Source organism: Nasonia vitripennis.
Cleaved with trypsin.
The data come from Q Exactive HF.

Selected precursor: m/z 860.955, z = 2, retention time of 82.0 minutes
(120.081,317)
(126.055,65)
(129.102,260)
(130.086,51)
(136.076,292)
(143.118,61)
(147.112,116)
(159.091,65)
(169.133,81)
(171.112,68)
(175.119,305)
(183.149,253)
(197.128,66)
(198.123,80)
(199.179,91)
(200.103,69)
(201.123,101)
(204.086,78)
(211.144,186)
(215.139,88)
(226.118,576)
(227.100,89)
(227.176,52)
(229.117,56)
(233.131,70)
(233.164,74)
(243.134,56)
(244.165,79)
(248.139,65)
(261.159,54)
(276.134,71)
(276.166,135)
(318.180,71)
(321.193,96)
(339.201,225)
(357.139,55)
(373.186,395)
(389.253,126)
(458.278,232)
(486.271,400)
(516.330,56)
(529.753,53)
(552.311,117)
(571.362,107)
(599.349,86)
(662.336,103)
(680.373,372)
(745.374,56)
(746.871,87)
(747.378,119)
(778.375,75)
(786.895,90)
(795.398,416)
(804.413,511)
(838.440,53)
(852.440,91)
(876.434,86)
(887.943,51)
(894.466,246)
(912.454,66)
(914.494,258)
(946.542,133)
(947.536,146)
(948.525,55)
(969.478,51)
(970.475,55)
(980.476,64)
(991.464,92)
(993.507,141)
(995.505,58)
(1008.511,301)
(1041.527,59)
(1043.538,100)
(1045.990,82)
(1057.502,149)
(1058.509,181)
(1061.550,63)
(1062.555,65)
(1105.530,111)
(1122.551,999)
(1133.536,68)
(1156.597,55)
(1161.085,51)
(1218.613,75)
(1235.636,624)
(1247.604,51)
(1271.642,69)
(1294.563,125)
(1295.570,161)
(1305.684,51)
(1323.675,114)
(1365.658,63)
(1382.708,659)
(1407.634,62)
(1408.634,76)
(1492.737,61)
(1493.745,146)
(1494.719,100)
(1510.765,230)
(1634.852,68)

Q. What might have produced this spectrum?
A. LPQFINNVDQYLTR
Confidence: almost certain

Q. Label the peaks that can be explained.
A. imm F 120.08; imm Y 136.08; y1 175.12; a2 183.15; int. LT-H2O 197.13; int. PQ-CO 198.12; b2 211.14; int. LT 215.14; int. PQ 226.12; int. FI-CO 233.16; int. QF-CO 248.14; int. FI 261.16; int. QF 276.13; y2 276.17; b3-H2O 321.19; b3 339.20; int. PQF 373.19; y3 389.25; a4 458.28; b4 486.27; y4 552.31; a5 571.36; b5 599.35; y5 680.37; y12-H2O++ 746.87; y12-NH3++ 747.38; y6-NH3 778.38; y6 795.40; y13++ 804.41; prec-NH3++ 852.44; y7 894.47; y8 1008.51; b9 1041.53; y9-NH3 1105.53; y9 1122.55; y10-NH3 1218.61; y10 1235.64; y11 1382.71; y12-H2O 1492.74; y12-NH3 1493.75; y12 1510.77
Probably co-isolated: RVFIMDNC(cam)EELIPEYLNFM(ox)K/3 at m/z 859.74, with y1 147.11; b4 516.33; b7 876.43; y8 1057.50; b11 1407.63